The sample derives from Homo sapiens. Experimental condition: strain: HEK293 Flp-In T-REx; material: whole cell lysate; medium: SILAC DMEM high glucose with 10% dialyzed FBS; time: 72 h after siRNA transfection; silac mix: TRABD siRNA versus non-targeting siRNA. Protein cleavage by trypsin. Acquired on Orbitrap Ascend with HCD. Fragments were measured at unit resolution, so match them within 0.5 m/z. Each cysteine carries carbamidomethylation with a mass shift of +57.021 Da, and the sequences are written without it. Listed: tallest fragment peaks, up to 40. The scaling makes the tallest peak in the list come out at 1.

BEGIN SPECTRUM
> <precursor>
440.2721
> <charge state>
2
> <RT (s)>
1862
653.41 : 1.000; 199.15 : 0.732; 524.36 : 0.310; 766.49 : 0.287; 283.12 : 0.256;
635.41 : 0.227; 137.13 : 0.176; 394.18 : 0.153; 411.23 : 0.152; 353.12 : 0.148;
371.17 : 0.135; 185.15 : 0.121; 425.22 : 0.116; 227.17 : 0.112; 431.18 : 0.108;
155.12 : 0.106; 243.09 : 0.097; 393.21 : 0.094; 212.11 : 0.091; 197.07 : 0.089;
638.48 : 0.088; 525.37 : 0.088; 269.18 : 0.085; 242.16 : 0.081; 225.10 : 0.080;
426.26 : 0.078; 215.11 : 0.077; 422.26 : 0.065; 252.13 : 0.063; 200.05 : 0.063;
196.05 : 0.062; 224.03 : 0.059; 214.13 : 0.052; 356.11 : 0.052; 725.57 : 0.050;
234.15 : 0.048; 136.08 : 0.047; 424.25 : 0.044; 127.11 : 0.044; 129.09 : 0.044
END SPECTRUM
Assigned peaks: 137.13 y1-18; 155.12 y1; 199.15 a2; 212.11 y2; 227.17 b2; 283.12 y3; 356.11 b3; 393.21 y4-18; 394.18 y4-17; 411.23 y4; 431.18 prec-18^2; 524.36 y5; 525.37 y5 13C; 635.41 y6-18; 653.41 y6; 725.57 b7; 766.49 y7
Best candidate: LIELQAGK(+8)
Reliability: confident, 99%
Mods: a heavy SILAC label on K8
Elemental formula: C33[13C]6H70N8[15N]2O12
Theoretical neutral mass: 878.5317 Da
Matched intensity: 69%
Bond coverage: 7 of 7
Protein match: Glucosidase 2 subunit beta (PRKCSH, P14314)
Protein positions: 159-166
Organism: Homo sapiens
Order not fixed by the main ion series: none